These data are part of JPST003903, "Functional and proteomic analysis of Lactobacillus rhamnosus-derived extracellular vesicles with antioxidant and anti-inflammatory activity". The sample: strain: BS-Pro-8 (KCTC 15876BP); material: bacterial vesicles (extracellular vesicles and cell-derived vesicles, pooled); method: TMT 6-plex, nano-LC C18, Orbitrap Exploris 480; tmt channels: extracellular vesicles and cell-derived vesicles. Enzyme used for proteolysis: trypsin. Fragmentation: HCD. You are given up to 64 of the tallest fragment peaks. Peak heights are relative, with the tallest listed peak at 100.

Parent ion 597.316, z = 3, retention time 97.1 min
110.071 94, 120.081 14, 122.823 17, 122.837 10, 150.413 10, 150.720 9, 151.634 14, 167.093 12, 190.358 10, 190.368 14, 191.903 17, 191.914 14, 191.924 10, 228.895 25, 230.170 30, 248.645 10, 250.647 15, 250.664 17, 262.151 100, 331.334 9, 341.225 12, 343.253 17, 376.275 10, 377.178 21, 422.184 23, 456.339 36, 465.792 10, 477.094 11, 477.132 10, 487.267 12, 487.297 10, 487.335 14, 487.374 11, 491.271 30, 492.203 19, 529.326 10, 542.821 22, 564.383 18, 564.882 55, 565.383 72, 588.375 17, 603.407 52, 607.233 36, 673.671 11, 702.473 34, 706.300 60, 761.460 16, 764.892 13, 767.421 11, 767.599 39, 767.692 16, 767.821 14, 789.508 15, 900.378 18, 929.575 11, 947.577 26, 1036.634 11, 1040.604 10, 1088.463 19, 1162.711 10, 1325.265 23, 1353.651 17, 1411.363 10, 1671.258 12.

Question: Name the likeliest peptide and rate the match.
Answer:
  (+229.16)-ILFVSTGHVDDDSR, 99%

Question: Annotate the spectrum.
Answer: 262.151 y2+, 110.071 imm H, 706.300 y6+, 603.407 b3+, 456.339 b2+, 607.233 y5+, 702.473 b4+, 230.170 tag ion, 947.577 b7+, 422.184 y7++, 542.821 b8++, 377.178 y3+, 1088.463 y10+, 492.203 y4+, 900.378 y8+, 343.253 b1+, 789.508 b5+, 120.081 imm F, 764.892 b12++, 929.575 b7-H2O+

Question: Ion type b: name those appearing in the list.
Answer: b1, b2, b3, b4, b5, b7, b8 and b12.

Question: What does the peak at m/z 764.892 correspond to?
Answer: m/z 764.892 is assigned as b12++, that is, the first 12 residues (ILFVSTGHVDDD), charge 2+.